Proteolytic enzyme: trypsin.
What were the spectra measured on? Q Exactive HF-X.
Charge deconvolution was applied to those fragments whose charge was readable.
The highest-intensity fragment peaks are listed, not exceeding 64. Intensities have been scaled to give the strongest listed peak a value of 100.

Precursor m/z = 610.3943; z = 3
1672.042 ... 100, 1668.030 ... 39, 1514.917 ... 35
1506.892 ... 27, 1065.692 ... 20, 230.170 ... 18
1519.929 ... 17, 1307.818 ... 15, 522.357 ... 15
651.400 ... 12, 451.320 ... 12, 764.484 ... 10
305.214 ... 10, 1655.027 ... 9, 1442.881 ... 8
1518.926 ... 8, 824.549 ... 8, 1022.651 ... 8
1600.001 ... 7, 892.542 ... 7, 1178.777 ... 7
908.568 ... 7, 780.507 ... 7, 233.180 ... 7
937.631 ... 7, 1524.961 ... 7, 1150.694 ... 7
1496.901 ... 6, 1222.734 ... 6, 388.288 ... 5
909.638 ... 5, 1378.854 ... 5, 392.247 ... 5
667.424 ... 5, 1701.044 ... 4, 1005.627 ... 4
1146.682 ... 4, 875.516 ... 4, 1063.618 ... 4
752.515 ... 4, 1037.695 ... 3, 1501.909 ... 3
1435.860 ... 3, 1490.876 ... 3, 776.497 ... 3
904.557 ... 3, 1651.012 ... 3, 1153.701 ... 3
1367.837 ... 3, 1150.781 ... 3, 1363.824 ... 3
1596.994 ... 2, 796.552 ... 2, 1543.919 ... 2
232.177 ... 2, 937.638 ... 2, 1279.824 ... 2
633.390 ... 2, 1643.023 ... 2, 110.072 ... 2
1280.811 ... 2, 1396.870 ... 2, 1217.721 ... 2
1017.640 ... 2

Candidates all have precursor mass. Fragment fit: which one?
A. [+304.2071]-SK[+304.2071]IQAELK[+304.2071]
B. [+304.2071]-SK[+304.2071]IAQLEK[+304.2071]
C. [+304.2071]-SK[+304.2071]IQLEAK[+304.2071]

Answer: C

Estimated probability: 99%
Fragment assignments:
  1065.69 b4
  1307.82 b6
  522.36 y2
  651.40 y3
  451.32 y1
  764.48 y4
  305.21 cleaved tag
  824.55 b2
  892.54 y5
  1178.78 b5
  937.63 b3
  909.64 a3
  1378.85 b7
  392.25 b1
  1005.63 y6
  875.52 y5-NH3
  1037.70 a4
  1150.78 a5
  796.55 a2
  1279.82 a6
  633.39 y3-H2O